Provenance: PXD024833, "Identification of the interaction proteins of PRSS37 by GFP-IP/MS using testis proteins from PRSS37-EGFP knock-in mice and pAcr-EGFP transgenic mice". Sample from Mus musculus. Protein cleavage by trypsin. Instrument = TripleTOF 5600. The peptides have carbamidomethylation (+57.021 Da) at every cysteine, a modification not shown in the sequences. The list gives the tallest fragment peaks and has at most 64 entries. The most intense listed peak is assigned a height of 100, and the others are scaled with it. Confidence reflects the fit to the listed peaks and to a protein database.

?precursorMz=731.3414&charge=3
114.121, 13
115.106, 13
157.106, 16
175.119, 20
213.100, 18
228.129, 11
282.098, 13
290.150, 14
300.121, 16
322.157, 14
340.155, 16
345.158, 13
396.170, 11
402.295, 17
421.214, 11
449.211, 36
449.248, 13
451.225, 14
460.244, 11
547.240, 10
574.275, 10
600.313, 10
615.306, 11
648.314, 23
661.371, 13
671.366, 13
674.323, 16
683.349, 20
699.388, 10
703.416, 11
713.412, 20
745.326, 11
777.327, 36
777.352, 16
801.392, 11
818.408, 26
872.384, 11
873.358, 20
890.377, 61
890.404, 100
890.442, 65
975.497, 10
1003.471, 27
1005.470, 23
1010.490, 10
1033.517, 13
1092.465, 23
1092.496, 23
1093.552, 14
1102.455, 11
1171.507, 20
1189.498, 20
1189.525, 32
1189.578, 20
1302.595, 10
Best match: RYEPQTDIPSDIETEQDR
Confidence: 99%
Modifications: none
Calculated monoisotopic mass: 2191.0029 Da
Mass error: -0.3 ppm
Matched intensity: 38%
Order not fixed by the main ion series: R1-E3, P4-Q5, T6-D7, S10-D11, E13-T14, E15-Q16
Fragment matches:
157.106 y1-H2O
175.119 y1
290.150 y2
421.214 a3
449.211 b3
547.240 y4
674.323 b5
777.327 y6
872.384 b7-H2O
873.358 b7-NH3
890.404 b7
1003.471 b8
1092.465 y9
1171.507 y10-H2O
1189.525 y10
1302.595 b11